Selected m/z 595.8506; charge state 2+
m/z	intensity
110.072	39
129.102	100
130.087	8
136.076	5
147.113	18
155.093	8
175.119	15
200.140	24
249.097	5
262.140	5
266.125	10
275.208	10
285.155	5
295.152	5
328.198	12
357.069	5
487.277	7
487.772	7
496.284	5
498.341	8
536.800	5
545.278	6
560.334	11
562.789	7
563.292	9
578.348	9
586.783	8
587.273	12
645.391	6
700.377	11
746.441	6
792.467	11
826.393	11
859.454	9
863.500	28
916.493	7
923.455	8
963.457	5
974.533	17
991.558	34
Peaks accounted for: 147.11 y1; 275.21 y2; 645.39 y5; 792.47 y6; 863.50 y7; 991.56 y8; 496.28 y8++; 560.33 y9++; 200.14 b2; 328.20 b3; 916.49 b8; 129.10 y1-H2O; 130.09 y1-NH3; 498.34 y4-H2O; 974.53 y8-NH3; 487.28 y8-H2O++; 487.77 y8-NH3++
Best match: AKQAFEQIKK
How sure: near certain, 99%
Chemical formula: C54H91N15O15 | Monoisotopic mass: 1189.6819 Da | Error: +4.0 ppm | Share of listed intensity explained: 60% | Species: Homo sapiens | Order taken from the database: E6-I8

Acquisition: Sampled organism(s): Homo sapiens. Sample conditions: strain: HCC1937; material: cells; extract: HLA class I bound peptides (immunoprecipitation); method: Q Exactive. Tandem mass spectra were obtained by HCD.